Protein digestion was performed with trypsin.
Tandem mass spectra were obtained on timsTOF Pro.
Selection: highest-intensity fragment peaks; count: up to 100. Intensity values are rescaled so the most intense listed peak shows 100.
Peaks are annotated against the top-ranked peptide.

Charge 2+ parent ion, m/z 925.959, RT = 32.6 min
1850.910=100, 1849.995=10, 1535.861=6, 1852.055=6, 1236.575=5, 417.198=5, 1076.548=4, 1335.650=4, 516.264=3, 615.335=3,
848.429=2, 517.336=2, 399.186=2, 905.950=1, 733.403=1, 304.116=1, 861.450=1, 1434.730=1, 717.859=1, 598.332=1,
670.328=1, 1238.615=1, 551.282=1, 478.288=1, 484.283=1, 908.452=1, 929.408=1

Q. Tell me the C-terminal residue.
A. K (lysine).

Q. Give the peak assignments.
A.
- y4, 517.336
- y6, 733.403
- y7, 848.429
- y9, 1076.548
- y10, 1236.575
- y11, 1335.650
- y12, 1434.730
- y12^2, 717.859
- y15^2, 861.450
- b3, 304.116
- b4, 417.198
- b5, 516.264
- b6, 615.335
- b4-H2O, 399.186
- p, 1850.910

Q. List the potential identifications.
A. (+42.01)-SSSLVVC(+57.02)EVDESLKEK
Confidence in the match: 0.99

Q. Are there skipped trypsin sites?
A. 1 left uncut: after K14.

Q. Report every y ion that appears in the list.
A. y4, y6, y7, y9, y10, y11, y12 and y15.